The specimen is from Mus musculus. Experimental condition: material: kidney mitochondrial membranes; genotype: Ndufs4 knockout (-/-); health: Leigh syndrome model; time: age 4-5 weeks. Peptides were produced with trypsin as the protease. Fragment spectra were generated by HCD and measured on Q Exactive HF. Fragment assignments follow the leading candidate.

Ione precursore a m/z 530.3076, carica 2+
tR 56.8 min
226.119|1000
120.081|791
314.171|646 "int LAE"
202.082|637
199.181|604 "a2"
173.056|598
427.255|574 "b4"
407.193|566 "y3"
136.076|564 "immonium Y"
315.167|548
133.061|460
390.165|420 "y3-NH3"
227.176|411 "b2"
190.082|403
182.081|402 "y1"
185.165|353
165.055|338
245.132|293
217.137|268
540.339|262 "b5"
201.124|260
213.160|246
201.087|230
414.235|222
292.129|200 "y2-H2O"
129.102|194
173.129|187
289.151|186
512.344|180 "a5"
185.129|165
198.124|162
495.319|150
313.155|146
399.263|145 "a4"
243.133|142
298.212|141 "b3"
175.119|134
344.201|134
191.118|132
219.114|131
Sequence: ILAELLPQY 99%
Modified residues: none
Chemical formula: C51H82N10O14
Intensity explained: 38%
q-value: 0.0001
Precursor neutral mass: 1058.601 Da
Specificity: one end was not made by the enzyme
Order not shown by the fragments: P7-Q8